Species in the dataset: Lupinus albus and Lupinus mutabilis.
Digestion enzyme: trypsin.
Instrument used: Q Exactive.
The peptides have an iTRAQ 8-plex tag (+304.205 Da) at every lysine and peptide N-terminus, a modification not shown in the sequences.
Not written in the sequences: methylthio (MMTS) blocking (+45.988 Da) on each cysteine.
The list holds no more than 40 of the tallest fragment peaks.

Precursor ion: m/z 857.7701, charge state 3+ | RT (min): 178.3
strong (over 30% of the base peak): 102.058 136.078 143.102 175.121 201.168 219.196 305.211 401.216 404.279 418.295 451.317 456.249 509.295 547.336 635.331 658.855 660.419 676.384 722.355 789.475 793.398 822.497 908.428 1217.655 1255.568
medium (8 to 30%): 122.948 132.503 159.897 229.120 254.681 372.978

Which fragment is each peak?
175.121 is y1+, 401.216 is y3+, 635.331 is y5+, 722.355 is y6+, 793.398 is y7+, 908.428 is y8+, 1255.568 is y11+, 418.295 is b1+, 547.336 is b2+, 676.384 is b3+, 789.475 is b4+, 1217.655 is b8+, 229.120 is int(LD), 305.211 is whole tag

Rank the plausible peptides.
IEELLDEAVEFADASPHPER
Chance of being right: 99%